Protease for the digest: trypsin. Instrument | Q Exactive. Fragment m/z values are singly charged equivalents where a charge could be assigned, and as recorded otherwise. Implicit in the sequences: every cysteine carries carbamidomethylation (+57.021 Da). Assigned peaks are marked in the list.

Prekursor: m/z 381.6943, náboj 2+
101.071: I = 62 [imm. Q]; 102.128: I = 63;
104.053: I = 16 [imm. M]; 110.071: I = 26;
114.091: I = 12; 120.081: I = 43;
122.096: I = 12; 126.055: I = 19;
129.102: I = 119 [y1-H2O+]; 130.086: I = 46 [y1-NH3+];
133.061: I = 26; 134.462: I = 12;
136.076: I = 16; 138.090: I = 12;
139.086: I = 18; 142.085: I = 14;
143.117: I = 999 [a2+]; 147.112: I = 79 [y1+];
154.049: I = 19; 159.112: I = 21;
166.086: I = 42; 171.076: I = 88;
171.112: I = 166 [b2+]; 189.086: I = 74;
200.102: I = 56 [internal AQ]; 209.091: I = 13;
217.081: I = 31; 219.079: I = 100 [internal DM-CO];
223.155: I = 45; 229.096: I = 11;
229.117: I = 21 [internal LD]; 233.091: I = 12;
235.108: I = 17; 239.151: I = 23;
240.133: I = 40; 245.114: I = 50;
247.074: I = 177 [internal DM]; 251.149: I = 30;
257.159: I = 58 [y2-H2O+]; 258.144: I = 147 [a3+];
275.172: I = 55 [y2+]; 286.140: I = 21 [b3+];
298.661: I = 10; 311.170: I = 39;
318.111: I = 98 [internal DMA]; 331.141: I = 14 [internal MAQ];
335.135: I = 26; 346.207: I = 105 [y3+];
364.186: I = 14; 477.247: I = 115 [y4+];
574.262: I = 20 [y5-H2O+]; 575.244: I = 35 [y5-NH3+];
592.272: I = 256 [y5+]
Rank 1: GLDMAQK (95%)
Mods: none | Mass error: -0.2 ppm | Cleavages seen: 5 of 6 | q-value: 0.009